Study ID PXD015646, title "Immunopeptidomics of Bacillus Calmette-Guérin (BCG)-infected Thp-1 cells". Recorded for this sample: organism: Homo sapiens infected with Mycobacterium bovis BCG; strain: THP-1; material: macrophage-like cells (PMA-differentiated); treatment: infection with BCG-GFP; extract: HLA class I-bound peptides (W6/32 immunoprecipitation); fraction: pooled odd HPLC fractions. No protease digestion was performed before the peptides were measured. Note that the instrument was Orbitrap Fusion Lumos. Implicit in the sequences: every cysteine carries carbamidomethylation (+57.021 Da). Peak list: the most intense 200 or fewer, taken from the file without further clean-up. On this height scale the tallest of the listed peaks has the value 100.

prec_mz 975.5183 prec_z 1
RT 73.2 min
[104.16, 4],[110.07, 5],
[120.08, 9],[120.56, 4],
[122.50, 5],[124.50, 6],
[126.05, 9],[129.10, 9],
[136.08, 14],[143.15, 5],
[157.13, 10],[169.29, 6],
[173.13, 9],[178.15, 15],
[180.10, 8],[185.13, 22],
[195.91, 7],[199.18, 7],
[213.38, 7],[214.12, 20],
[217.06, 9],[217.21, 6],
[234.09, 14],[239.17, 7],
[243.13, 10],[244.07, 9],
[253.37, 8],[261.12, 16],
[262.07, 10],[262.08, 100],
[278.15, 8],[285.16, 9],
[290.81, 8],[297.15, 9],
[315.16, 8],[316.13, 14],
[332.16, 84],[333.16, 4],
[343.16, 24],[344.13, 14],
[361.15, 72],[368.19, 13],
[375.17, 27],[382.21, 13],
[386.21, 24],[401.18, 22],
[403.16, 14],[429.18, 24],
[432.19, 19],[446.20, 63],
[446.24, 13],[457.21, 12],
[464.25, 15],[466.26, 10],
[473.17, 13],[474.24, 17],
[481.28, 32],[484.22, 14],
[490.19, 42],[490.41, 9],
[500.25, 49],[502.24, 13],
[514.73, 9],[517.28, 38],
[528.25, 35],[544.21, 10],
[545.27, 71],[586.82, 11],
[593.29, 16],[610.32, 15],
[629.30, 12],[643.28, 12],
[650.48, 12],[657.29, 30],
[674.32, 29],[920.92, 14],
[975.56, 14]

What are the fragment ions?
b2 (185.13), b3 (332.16), b4 (446.20), b5 (545.27), b6 (674.32), b4-CH4SO (382.21), b4-NH3 (429.18), b5-CH4SO (481.28), b5-NH3 (528.25), b6-CH4SO (610.32), b6-NH3 (657.29), a2 (157.13), a5 (517.28), internal-NVE (343.16), internal-M[+15.9949]NV (361.15), internal-LM[+15.9949]N (375.17), internal-LM[+15.9949]NV (474.24), internal-M[+15.9949]NVE (490.19)

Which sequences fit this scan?
ALM[+15.9949]NVEVAL [0.98]